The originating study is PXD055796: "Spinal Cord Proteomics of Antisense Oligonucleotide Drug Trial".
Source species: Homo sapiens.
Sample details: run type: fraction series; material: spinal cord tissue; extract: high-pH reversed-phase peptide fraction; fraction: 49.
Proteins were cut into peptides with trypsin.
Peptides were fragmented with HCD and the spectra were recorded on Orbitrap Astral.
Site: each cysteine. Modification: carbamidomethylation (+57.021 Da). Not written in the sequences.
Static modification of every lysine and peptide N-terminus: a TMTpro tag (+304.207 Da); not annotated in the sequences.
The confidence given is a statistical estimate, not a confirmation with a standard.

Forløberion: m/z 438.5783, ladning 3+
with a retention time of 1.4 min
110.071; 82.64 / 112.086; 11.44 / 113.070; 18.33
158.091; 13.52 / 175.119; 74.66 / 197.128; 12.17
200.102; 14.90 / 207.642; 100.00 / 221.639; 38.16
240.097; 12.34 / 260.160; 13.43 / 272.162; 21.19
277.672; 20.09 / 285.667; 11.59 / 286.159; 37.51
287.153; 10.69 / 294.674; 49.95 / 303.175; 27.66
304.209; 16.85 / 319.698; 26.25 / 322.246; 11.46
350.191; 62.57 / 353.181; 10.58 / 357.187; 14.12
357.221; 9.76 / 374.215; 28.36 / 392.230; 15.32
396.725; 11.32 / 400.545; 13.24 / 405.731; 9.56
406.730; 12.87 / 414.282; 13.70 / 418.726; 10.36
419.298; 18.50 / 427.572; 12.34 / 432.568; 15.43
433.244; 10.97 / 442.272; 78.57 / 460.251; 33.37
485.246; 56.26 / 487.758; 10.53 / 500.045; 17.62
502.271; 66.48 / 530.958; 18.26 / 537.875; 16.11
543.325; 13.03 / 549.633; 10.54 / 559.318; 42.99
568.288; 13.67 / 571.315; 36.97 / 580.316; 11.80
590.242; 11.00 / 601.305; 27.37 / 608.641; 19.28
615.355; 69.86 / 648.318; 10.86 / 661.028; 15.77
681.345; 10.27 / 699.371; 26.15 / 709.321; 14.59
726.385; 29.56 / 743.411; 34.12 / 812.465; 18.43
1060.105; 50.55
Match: HEQLQAQR
Estimated probability: 99%
Molecular formula: C49[13C]7H93N17[15N]2O17
Monoisotopic mass: 1312.7172 Da
Precursor error: -3.2 ppm
Share of listed intensity explained: 53%
Cleavages seen: 7 of 7
Protein: Coiled-coil domain-containing protein 88B (CCDC88B, A6NC98)
Position in protein: 1120-1127
What each peak is:
110.071; 82.64 = Imm-H / 112.086; 11.44 = Imm-R-NH3 / 113.070; 18.33 = unknown
158.091; 13.52 = y1-NH3 / 175.119; 74.66 = y1 / 197.128; 12.17 = unknown
200.102; 14.90 = int QA / 207.642; 100.00 = unknown / 221.639; 38.16 = b1(2+)
240.097; 12.34 = unknown / 260.160; 13.43 = unknown / 272.162; 21.19 = unknown
277.672; 20.09 = unknown / 285.667; 11.59 = unknown / 286.159; 37.51 = b2(2+)
287.153; 10.69 = unknown / 294.674; 49.95 = unknown / 303.175; 27.66 = y2
304.209; 16.85 = unknown / 319.698; 26.25 = unknown / 322.246; 11.46 = unknown
350.191; 62.57 = b3(2+) / 353.181; 10.58 = unknown / 357.187; 14.12 = y3-NH3
357.221; 9.76 = unknown / 374.215; 28.36 = y3 / 392.230; 15.32 = unknown
396.725; 11.32 = unknown / 400.545; 13.24 = unknown / 405.731; 9.56 = unknown
406.730; 12.87 = b4(2+) / 414.282; 13.70 = a1 / 418.726; 10.36 = unknown
419.298; 18.50 = unknown / 427.572; 12.34 = unknown / 432.568; 15.43 = prec-H2O(3+)
433.244; 10.97 = unknown / 442.272; 78.57 = b1 / 460.251; 33.37 = unknown
485.246; 56.26 = y4-NH3 / 487.758; 10.53 = unknown / 500.045; 17.62 = unknown
502.271; 66.48 = y4 / 530.958; 18.26 = unknown / 537.875; 16.11 = unknown
543.325; 13.03 = a2 / 549.633; 10.54 = unknown / 559.318; 42.99 = unknown
568.288; 13.67 = unknown / 571.315; 36.97 = b2 / 580.316; 11.80 = unknown
590.242; 11.00 = unknown / 601.305; 27.37 = unknown / 608.641; 19.28 = unknown
615.355; 69.86 = y5 / 648.318; 10.86 = unknown / 661.028; 15.77 = unknown
681.345; 10.27 = unknown / 699.371; 26.15 = b3 / 709.321; 14.59 = unknown
726.385; 29.56 = y6-NH3 / 743.411; 34.12 = y6 / 812.465; 18.43 = b4
1060.105; 50.55 = unknown